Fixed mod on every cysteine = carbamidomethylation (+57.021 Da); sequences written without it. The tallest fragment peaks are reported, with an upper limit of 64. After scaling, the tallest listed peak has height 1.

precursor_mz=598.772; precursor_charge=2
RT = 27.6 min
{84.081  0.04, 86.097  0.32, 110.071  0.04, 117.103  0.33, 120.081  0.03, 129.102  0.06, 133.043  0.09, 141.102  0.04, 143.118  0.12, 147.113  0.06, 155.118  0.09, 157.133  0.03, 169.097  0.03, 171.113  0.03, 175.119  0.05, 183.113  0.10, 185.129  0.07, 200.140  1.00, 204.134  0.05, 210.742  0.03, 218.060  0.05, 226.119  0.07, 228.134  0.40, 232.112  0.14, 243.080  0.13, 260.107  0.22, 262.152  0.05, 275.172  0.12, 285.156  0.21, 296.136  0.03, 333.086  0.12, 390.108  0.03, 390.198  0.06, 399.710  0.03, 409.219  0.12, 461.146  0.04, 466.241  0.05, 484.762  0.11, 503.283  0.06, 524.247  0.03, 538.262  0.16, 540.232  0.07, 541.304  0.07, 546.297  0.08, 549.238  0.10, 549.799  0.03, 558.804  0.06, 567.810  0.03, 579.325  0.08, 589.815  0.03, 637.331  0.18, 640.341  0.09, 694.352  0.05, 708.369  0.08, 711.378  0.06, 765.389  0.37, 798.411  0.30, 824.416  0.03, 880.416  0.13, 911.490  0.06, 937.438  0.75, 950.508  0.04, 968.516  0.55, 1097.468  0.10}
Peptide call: VCGDGAVEFSR
Confidence: almost certain
Modified residues: only the fixed ones
Calculated mass: 1195.5292 Da
Intensity explained: 34%
Backbone bonds with an ion: 10 of 10
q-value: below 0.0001
Residues whose order the peaks leave open: none
What each peak is:
{84.081  0.04 (unassigned), 86.097  0.32 (unassigned), 110.071  0.04 (unassigned), 117.103  0.33 (unassigned), 120.081  0.03 (F immonium), 129.102  0.06 (unassigned), 133.043  0.09 (C(cam) immonium), 141.102  0.04 (unassigned), 143.118  0.12 (unassigned), 147.113  0.06 (unassigned), 155.118  0.09 (unassigned), 157.133  0.03 (unassigned), 169.097  0.03 (unassigned), 171.113  0.03 (unassigned), 175.119  0.05 (y1), 183.113  0.10 (unassigned), 185.129  0.07 (unassigned), 200.140  1.00 (unassigned), 204.134  0.05 (unassigned), 210.742  0.03 (unassigned), 218.060  0.05 (unassigned), 226.119  0.07 (unassigned), 228.134  0.40 (unassigned), 232.112  0.14 (a2), 243.080  0.13 (unassigned), 260.107  0.22 (b2), 262.152  0.05 (y2), 275.172  0.12 (unassigned), 285.156  0.21 (unassigned), 296.136  0.03 (unassigned), 333.086  0.12 (internal CGD), 390.108  0.03 (internal CGDG), 390.198  0.06 (unassigned), 399.710  0.03 (unassigned), 409.219  0.12 (y3), 461.146  0.04 (unassigned), 466.241  0.05 (unassigned), 484.762  0.11 (unassigned), 503.283  0.06 (unassigned), 524.247  0.03 (unassigned), 538.262  0.16 (y4), 540.232  0.07 (y10-H2O++), 541.304  0.07 (unassigned), 546.297  0.08 (unassigned), 549.238  0.10 (y10++), 549.799  0.03 (unassigned), 558.804  0.06 (unassigned), 567.810  0.03 (unassigned), 579.325  0.08 (unassigned), 589.815  0.03 (unassigned), 637.331  0.18 (y5), 640.341  0.09 (unassigned), 694.352  0.05 (unassigned), 708.369  0.08 (y6), 711.378  0.06 (unassigned), 765.389  0.37 (y7), 798.411  0.30 (unassigned), 824.416  0.03 (unassigned), 880.416  0.13 (y8), 911.490  0.06 (unassigned), 937.438  0.75 (y9), 950.508  0.04 (unassigned), 968.516  0.55 (unassigned), 1097.468  0.10 (y10)}
Looks chimeric with: NIGISAHIDAGK, charge 2, m/z 598.33; its peaks: y1 147.11, y2 204.13, b2 228.13, y3 275.17, b3 285.16, y4 390.20, y5 503.28, y6 640.34, y7 711.38, y8 798.41, y9 911.49, y10 968.52

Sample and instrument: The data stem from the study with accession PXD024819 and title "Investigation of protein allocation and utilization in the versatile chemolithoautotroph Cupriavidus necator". Sample source (organism): Cupriavidus necator H16. The sample: strain: H16 (DSM 428); genome: GCA_000009285.2; material: whole cells; setting: chemostat steady state; medium: minimal medium, ammonium limitation (fructose carbon source); dilution rate: 0.20 per hour. Protein cleavage by trypsin. Measured on Q Exactive HF (HCD).